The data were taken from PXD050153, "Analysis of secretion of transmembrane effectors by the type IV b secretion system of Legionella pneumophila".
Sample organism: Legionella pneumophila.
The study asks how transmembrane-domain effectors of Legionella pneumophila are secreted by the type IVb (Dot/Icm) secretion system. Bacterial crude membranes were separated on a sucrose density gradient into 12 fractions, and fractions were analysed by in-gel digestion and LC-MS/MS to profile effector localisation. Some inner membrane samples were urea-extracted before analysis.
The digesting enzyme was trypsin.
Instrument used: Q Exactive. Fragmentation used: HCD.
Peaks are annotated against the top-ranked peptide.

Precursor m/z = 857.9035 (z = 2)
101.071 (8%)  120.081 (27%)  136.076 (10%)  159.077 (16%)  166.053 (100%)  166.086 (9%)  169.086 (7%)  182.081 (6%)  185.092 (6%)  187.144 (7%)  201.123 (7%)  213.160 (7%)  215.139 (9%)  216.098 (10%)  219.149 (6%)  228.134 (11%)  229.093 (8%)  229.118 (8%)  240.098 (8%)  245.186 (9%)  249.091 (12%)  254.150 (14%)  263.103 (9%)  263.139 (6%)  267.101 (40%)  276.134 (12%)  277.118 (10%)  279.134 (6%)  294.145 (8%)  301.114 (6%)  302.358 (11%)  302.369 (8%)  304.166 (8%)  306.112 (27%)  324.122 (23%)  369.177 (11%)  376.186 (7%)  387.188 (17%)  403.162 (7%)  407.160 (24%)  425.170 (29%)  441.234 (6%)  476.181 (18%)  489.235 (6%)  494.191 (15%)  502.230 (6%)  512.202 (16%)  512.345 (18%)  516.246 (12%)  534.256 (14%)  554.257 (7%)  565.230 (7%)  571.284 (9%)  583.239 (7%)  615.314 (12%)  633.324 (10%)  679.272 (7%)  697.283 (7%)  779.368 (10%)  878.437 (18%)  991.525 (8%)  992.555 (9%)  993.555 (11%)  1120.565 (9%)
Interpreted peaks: 120.081 is immonium F, 159.077 is b2+, 166.053 is y1+, 187.144 is internal TL-CO, 201.123 is internal LD-CO, 215.139 is internal TL, 216.098 is internal NT, 228.134 is internal LN, 229.118 is internal LD, 249.091 is y2-H2O+, 254.150 is b3-H2O+, 263.103 is internal DF, 267.101 is y2+, 306.112 is y3-H2O+, 324.122 is y3+, 369.177 is b4-H2O+, 376.186 is internal LDF, 387.188 is b4+, 407.160 is y4-H2O+, 425.170 is y4+, 494.191 is y5-H2O+, 512.202 is y5+, 516.246 is b5-H2O+, 534.256 is b5+, 565.230 is y6-H2O+, 583.239 is y6+, 615.314 is b6-H2O+, 633.324 is b6+, 679.272 is y7-H2O+, 697.283 is y7+
Top hit: GTLDFVNTGLNASTGTM[+15.9949]
Posterior probability: 0.99
Next best: none close
Modified residues: oxidation on M17
Mass error: +2.6 ppm
Backbone bonds with an ion: 11 of 16